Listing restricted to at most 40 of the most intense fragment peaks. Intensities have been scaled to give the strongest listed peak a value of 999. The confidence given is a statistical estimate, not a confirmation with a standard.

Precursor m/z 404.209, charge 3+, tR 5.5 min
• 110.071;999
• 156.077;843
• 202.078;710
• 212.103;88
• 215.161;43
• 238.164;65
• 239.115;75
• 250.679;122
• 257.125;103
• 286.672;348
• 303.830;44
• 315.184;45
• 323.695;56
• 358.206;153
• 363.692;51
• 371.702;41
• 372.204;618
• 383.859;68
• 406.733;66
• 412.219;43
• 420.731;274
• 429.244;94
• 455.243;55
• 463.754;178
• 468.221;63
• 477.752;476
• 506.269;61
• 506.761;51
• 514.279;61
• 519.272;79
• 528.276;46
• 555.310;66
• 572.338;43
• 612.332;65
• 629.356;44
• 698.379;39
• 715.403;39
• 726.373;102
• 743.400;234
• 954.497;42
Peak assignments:
156.08 → y1
257.13 → y2
468.22 → y4
572.34 → b3
286.67 → b3 2+
629.36 → b4
315.18 → b4 2+
743.40 → b5
372.20 → b5 2+
420.73 → b6 2+
954.50 → b7
477.75 → b7 2+
528.28 → b8 2+
239.12 → y2-H2O
555.31 → b3-NH3
612.33 → b4-NH3
726.37 → b5-NH3
363.69 → b5-NH3 2+
412.22 → b6-NH3 2+
519.27 → b8-H2O 2+
715.40 → a5
212.10 → int(NP)
110.07 → imm. H
Rank 1: (tmt)-RADGNPNTH (0.99)
Molecular formula: C46[13C]4H80N17[15N]O17
Monoisotopic mass: 1209.6053 Da
Intensity explained: 72%
Bonds covered: 6 of 8
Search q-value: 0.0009
Termini: one end was not made by the enzyme

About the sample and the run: The biological material was derived from Chryseobacterium sp. P567. Enzyme used for proteolysis: trypsin. The instrument in this experiment was Orbitrap Exploris 480; ions were fragmented by HCD.